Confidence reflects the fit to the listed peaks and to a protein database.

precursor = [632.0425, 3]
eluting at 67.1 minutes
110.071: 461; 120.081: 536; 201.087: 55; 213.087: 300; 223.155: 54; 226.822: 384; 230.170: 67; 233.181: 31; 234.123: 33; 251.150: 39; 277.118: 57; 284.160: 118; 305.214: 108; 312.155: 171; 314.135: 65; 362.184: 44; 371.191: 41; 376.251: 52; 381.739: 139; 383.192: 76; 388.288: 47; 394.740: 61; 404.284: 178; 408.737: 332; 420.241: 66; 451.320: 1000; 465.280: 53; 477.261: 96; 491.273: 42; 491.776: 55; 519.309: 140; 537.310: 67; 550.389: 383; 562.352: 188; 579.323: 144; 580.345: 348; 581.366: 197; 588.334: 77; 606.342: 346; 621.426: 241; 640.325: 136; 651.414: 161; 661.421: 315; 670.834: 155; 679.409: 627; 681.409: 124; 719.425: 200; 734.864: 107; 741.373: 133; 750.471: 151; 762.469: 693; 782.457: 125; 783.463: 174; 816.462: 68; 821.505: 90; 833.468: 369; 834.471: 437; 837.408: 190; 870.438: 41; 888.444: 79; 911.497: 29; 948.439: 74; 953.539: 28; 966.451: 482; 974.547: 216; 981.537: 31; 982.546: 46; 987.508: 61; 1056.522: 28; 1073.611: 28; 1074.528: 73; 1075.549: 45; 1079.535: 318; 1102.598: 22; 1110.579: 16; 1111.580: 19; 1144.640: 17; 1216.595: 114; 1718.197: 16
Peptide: [TMTpro]-VGTVTPN[Deamidated]VAEAVK[TMTpro], probability 0.98
Modified residues: a TMTpro tag on the N-terminus, deamidation on N7 and a TMTpro tag on K13 | Molecular formula: C72[13C]14H146N16[15N]4O26 | Mass error: -0.6 ppm | Backbone bonds with an ion: 10 of 12 | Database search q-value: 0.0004 | Stretches of unproven order: G2-T3, P6-N7
Peaks accounted for: {"451.320": "y1", "550.389": "y2", "621.426": "y3", "750.471": "y4", "821.505": "y5", "404.284": "b1", "562.352": "b3", "661.421": "b4", "762.469": "b5", "974.547": "b7", "1073.611": "b8", "312.155": "internal PN[Deamidated]V", "314.135": "internal TPN[Deamidated]", "371.191": "internal VAEA", "383.192": "internal PN[Deamidated]VA", "305.214": "whole tag"}

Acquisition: Digested with trypsin. The mass spectrometer was Orbitrap Fusion Lumos.